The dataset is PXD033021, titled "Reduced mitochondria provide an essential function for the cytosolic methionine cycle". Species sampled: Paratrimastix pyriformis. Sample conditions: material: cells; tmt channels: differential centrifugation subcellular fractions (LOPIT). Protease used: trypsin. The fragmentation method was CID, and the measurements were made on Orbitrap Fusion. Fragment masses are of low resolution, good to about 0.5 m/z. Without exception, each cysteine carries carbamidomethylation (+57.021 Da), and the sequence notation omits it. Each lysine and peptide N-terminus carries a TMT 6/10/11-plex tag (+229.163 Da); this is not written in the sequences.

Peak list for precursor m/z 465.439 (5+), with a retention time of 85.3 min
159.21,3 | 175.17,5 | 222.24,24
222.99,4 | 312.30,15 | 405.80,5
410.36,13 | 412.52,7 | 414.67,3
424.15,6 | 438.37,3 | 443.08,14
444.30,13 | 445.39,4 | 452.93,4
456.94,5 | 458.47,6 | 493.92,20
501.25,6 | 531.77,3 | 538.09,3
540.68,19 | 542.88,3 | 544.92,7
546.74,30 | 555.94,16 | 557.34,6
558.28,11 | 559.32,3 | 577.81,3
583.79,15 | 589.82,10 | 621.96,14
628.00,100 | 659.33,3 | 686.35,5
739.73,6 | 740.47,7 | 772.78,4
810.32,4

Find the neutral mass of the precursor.
That works out to 2322.159 Da: (m/z − 1.00728) × 5.

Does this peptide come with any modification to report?
No, nothing to report.

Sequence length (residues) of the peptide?
Length: 17 residues.

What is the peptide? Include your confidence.
#1 TIIEHMRPGVDWTDMHR, probability 99%

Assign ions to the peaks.
159.21 is imm W, 175.17 is y1, 222.24 is y3^2, 312.30 is y2, 443.08 is y3, 493.92 is b11^3, 555.94 is b7^2 or b12^3, 557.34 is b3, 558.28 is y4, 559.32 is y4 M+1, 589.82 is y14^3, 628.00 is b14^3, 659.33 is y5, 686.35 is b4

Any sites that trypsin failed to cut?
It has none.

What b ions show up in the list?
b3, b4, b11 and b14.

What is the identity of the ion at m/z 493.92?
Assignment for m/z 493.92: b11^3, i.e. the first 11 residues (TIIEHMRPGVD), charge 3+.

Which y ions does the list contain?
y1, y2, y3, y4, y5 and y14.